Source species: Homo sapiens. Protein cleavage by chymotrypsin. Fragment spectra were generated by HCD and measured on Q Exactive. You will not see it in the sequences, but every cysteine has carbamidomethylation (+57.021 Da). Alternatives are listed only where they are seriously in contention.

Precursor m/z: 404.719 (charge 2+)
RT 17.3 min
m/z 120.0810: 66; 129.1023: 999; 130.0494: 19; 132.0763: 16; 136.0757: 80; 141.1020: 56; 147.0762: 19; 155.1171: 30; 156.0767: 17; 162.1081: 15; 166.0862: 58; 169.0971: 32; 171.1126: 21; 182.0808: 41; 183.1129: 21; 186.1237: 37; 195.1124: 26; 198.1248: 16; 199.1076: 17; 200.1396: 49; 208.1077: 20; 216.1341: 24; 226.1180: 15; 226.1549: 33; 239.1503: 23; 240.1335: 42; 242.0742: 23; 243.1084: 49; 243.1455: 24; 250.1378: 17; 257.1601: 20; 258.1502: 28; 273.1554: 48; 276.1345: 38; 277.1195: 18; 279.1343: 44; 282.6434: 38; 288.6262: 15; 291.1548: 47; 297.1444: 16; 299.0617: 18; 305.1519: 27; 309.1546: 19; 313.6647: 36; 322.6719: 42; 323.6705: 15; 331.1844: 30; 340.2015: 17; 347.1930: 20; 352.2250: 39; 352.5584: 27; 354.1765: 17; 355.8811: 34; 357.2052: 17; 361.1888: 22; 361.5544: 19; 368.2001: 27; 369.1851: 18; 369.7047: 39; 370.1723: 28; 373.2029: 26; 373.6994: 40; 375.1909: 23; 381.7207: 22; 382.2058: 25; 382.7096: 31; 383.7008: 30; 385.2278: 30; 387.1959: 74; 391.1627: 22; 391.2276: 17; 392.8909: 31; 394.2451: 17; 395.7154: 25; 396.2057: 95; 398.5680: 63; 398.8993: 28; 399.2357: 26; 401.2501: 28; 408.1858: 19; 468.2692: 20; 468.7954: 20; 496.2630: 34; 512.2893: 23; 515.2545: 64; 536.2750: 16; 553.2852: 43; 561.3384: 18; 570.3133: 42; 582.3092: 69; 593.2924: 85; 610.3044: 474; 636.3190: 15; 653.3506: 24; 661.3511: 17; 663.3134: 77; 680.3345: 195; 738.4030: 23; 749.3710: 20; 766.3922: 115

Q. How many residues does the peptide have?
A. 7 residues long.

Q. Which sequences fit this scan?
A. KSGKNQF (high, 99%)

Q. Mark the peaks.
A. y6+ (680.3345), precursor-NH3++ (396.2057), y6-NH3+ (663.3134), immonium F (120.0810), y1+ (166.0862), b3+ (273.1554), y2-H2O+ (276.1345), b6-NH3++ (313.6647), b5++ (258.1502), b4+ (401.2501), precursor-H2O++ (395.7154), b2+ (216.1341), y3-NH3+ (391.1627), y3+ (408.1858), y2-NH3+ (277.1195), b2-NH3+ (199.1076), b2-H2O+ (198.1248)

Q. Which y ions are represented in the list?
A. y1, y3 and y6.

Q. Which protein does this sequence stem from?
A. Heterogeneous nuclear ribonucleoprotein U (HNRNPU, Q00839), residues 694 to 700.